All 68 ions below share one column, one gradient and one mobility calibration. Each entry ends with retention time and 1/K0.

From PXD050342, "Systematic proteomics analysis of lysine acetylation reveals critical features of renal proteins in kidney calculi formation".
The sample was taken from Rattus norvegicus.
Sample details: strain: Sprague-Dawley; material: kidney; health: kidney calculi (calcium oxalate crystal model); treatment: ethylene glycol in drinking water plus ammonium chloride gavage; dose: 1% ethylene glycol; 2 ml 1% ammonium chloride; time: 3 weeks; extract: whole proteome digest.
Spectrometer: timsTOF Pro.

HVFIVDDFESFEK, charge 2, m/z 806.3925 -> 1/K0 1.079, RT 67.7 min
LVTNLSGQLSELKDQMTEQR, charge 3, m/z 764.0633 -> 1/K0 0.948, RT 64.9 min
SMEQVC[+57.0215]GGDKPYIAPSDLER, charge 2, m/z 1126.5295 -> 1/K0 1.250, RT 41.3 min
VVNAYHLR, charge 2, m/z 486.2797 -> 1/K0 0.872, RT 14.5 min
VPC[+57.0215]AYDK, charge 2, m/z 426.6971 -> 1/K0 0.792, RT 9.1 min
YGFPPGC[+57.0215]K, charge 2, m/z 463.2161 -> 1/K0 0.826, RT 24.0 min
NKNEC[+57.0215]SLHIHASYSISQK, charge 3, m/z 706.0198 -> 1/K0 0.912, RT 19.1 min
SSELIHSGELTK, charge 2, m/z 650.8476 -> 1/K0 0.980, RT 19.9 min
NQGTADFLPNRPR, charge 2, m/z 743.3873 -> 1/K0 1.053, RT 26.4 min
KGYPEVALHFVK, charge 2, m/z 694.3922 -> 1/K0 1.041, RT 40.0 min
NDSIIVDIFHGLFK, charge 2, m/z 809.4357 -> 1/K0 1.116, RT 83.5 min
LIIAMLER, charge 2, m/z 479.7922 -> 1/K0 0.830, RT 63.3 min
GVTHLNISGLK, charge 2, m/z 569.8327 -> 1/K0 0.933, RT 31.8 min
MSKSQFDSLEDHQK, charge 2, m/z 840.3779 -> 1/K0 1.125, RT 23.0 min
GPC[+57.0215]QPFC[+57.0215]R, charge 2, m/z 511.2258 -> 1/K0 0.838, RT 16.2 min
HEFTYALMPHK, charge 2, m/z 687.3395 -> 1/K0 1.007, RT 32.6 min
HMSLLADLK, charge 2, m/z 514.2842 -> 1/K0 0.899, RT 42.7 min
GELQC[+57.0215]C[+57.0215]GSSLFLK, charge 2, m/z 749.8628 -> 1/K0 1.041, RT 50.1 min
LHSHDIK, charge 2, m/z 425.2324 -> 1/K0 0.811, RT 6.0 min
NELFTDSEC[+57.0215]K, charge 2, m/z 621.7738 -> 1/K0 0.942, RT 23.9 min
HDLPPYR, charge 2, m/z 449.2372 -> 1/K0 0.860, RT 13.5 min
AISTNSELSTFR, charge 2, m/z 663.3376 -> 1/K0 0.980, RT 37.8 min
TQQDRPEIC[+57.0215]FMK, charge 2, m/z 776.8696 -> 1/K0 1.058, RT 34.4 min
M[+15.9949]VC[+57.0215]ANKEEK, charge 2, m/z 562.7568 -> 1/K0 0.918, RT 5.3 min
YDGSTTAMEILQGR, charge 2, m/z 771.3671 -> 1/K0 1.058, RT 56.2 min
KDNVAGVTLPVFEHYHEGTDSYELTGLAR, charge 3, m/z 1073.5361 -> 1/K0 1.145, RT 65.8 min
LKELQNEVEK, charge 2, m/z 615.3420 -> 1/K0 0.970, RT 12.6 min
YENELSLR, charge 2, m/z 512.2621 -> 1/K0 0.905, RT 27.8 min
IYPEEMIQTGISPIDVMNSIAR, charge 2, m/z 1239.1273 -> 1/K0 1.353, RT 81.6 min
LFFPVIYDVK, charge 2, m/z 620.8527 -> 1/K0 0.957, RT 79.9 min
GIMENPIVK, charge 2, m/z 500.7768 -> 1/K0 0.853, RT 39.1 min
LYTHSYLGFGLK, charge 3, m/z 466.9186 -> 1/K0 0.772, RT 50.8 min
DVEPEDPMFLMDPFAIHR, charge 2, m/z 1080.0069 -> 1/K0 1.242, RT 81.2 min
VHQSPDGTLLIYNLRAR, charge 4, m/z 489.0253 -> 1/K0 0.829, RT 33.5 min
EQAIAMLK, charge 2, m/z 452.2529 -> 1/K0 0.848, RT 32.7 min
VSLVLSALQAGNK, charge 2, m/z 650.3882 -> 1/K0 0.975, RT 60.6 min
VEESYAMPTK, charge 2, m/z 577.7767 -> 1/K0 0.903, RT 20.3 min
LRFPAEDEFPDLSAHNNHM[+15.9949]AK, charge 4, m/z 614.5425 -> 1/K0 0.897, RT 47.9 min
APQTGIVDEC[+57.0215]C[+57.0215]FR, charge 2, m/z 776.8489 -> 1/K0 1.053, RT 36.3 min
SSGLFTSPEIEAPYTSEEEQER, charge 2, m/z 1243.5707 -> 1/K0 1.288, RT 61.3 min
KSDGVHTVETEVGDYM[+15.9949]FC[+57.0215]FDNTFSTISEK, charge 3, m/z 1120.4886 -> 1/K0 1.121, RT 70.0 min
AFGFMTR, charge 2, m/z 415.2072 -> 1/K0 0.789, RT 42.1 min
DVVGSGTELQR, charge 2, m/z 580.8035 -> 1/K0 0.910, RT 20.3 min
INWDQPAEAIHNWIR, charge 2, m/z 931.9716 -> 1/K0 1.157, RT 74.4 min
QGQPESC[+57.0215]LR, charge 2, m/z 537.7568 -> 1/K0 0.876, RT 9.7 min
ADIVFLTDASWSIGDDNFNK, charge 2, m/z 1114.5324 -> 1/K0 1.283, RT 80.0 min
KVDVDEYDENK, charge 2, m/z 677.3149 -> 1/K0 0.970, RT 11.7 min
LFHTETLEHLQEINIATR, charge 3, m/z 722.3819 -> 1/K0 1.004, RT 56.8 min
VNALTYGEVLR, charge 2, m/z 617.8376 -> 1/K0 0.955, RT 49.2 min
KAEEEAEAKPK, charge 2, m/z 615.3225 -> 1/K0 0.962, RT 5.6 min
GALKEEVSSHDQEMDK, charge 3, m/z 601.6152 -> 1/K0 0.832, RT 11.0 min
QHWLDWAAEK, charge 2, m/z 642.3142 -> 1/K0 0.961, RT 45.4 min
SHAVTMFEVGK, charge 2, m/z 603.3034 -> 1/K0 0.937, RT 30.5 min
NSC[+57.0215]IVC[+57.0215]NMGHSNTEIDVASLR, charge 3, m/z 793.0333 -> 1/K0 1.041, RT 48.6 min
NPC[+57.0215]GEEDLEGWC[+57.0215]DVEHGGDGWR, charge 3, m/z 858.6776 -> 1/K0 1.077, RT 53.4 min
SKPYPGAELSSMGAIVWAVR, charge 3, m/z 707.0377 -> 1/K0 0.908, RT 76.8 min
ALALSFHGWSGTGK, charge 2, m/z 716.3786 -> 1/K0 1.049, RT 53.1 min
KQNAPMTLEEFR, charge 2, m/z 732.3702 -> 1/K0 1.032, RT 35.8 min
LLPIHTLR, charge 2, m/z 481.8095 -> 1/K0 0.883, RT 34.0 min
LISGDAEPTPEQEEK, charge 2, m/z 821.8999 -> 1/K0 1.043, RT 19.7 min
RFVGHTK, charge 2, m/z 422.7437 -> 1/K0 0.787, RT 5.1 min
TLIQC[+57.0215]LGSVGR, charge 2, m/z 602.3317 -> 1/K0 0.931, RT 49.9 min
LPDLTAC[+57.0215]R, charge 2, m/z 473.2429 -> 1/K0 0.843, RT 30.2 min
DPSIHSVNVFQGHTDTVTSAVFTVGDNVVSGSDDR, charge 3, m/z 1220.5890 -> 1/K0 1.251, RT 74.1 min
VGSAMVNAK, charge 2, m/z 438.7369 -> 1/K0 0.798, RT 10.1 min
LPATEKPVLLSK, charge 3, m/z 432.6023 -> 1/K0 0.843, RT 30.8 min
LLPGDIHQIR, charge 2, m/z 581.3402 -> 1/K0 0.967, RT 32.5 min
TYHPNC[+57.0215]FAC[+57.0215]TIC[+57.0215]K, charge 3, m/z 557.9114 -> 1/K0 0.798, RT 27.0 min